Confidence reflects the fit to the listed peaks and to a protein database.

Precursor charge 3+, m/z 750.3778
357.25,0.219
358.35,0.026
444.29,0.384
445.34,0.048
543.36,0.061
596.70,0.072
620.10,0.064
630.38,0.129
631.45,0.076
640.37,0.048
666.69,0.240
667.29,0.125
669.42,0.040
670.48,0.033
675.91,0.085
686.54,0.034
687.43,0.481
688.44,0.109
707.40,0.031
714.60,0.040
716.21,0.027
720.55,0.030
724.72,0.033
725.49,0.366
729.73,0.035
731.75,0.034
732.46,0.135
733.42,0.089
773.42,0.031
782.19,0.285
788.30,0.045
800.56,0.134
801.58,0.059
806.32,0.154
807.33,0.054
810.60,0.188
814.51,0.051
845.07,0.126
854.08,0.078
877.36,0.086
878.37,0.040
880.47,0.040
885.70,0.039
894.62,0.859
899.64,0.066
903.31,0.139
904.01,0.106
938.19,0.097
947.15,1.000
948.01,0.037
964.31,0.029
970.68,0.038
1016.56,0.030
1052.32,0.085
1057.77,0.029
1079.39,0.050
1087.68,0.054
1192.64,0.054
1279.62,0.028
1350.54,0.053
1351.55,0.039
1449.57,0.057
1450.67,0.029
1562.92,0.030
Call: M(+15.99)DDLESVASDLSAVLGSVSPIK
Probability: 0.99
Other candidates: none found
Precursor error: -1.3 ppm | Bond coverage: 16 of 21 | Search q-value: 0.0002 | Residues the ladder does not order: M1-E5, P20-I21
Interpreted peaks:
  947.15 b19++
  894.62 b18-H2O++
  687.43 y7+
  444.29 y4+
  725.49 b14++
  782.19 b15++
  666.69 b13-H2O++
  357.25 y3+
  810.60 b16++
  806.32 b7+
  903.31 b18++
  800.56 y8+
  630.38 y6+
  845.07 b17-H2O++
  688.44 y7+ M+1
  938.19 b19-H2O++
  877.36 b8+
  675.91 b13++
  1052.32 b21++
  854.08 b17++
  596.70 b11++
  899.64 y9+
  620.10 b5+
  543.36 y5+
  801.58 y8+ M+1
  1449.57 b14+
  1192.64 b11+
  807.33 b7+ M+1
  1350.54 b13+
  1079.39 b10+
  640.37 b12++
  445.34 y4+ M+1
  788.30 b7-H2O+
  669.42 y7-H2O+
  878.37 b8+ M+1
  1351.55 b13+ M+1
  970.68 y10+
  707.40 b6+
  1450.67 b14+ M+1
  1057.77 y11+
  964.31 b9+
  1279.62 b12+
  358.35 y3+ M+1

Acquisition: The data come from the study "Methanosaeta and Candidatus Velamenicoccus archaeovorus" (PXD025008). The sample: run type: fraction series; organism: Methanosaeta and Candidatus Velamenicoccus archaeovorus (enrichment culture); material: cells; medium: methanogenic medium with limonene as carbon source; extract: 10 000 S pellet (10kS cells); fraction: gel slice 02. Digestion: trypsin. Instrument: LTQ Orbitrap Velos, CID. The fragment scans are low resolution (about ±0.5 m/z).